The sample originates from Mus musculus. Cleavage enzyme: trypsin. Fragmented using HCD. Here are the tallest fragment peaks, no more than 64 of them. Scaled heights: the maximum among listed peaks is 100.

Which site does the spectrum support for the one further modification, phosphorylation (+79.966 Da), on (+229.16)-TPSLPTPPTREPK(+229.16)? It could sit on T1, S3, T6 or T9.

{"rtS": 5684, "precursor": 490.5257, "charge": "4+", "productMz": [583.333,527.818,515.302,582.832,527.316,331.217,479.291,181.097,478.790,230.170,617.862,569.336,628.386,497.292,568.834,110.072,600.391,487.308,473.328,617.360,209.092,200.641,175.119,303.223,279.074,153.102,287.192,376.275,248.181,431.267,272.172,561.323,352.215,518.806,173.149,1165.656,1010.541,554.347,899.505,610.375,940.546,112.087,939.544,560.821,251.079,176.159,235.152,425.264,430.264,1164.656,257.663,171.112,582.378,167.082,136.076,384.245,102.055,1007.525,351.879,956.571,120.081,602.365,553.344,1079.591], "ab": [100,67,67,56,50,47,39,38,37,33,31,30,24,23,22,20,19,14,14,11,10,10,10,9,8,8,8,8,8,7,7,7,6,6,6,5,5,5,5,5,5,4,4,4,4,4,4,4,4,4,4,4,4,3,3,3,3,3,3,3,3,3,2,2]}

The modified residue is T6: (+229.16)-TPSLPT(+79.97)PPTREPK(+229.16). b3 at 515.302 and b4 at 628.386 can be explained by T6 but not by S3. Judged by y5++ at 430.264, y6++ at 478.790 and y7++ at 527.316, the fit is to T6 and not to T9. b1 at 331.217, b3 at 515.302 and b4 at 628.386 can be matched with the modification on T6, but not with it on T1.

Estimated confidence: secure, 99%
Peak identities:
E immonium	102.06
R-NH3 immonium	112.09
intact tag	230.17
a1	303.22
b1	331.22
y7+++	351.88
y1	376.28
y5++	430.26
y2	473.33
y6++	478.79
y6++ isotope	479.29
a3	487.31
b3-H2O	497.29
b3	515.30
y7-NH3++	518.81
y7++	527.32
y8-H3PO4++	568.83
y8-H3PO4++ isotope	569.34
a4	600.39
y3	602.37
b4-H2O	610.38
y9-H3PO4++	617.36
b4	628.39
y6-NH3	939.54
y6-NH3 isotope	940.55
y6	956.57